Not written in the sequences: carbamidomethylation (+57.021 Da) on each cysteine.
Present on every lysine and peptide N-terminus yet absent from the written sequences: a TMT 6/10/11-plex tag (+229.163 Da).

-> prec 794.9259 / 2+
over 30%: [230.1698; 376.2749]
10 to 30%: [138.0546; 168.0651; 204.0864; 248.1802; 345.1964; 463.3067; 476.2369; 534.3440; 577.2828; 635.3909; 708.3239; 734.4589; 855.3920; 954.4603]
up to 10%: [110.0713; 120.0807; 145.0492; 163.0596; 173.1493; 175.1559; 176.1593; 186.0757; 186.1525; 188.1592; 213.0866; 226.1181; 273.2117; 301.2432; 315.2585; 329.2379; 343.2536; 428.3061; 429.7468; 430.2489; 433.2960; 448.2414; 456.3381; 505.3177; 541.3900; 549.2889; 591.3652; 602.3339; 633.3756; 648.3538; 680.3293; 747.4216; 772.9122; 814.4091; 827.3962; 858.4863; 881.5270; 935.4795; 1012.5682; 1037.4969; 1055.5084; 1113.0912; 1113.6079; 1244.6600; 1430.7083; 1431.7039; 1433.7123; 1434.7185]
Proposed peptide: DMTMFVTASK, probability 99%
Monoisotopic mass: 1587.8406 Da | Precursor mass error: -2.1 ppm | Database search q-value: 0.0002 | Protein: Eukaryotic translation initiation factor 3 subunit I (Eif3i, Q9QZD9) | Taxon: Mus musculus
Assignments:
- 120.0807: immonium F
- 230.1698: tag ion
- 345.1964: b1
- 376.2749: y1
- 448.2414: a2
- 463.3067: y2
- 476.2369: b2
- 534.3440: y3
- 549.2889: a3
- 577.2828: b3
- 635.3909: y4
- 680.3293: a4
- 708.3239: b4
- 734.4589: y5
- 827.3962: a5
- 855.3920: b5
- 881.5270: y6
- 954.4603: b6
- 1012.5682: y7
- 1037.4969: b7-H2O
- 1055.5084: b7
- 1113.6079: y8
- 1244.6600: y9

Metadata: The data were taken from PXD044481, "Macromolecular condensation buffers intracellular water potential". The material is from Mus musculus. Sample conditions: material: primary lung fibroblasts; tmt channels: control, hypoosmotic, hyperosmotic, low temperature, high temperature (duplicates) mixed in one run. enzyme=trypsin. The measurements used Q Exactive as the mass spectrometer and HCD for fragmentation.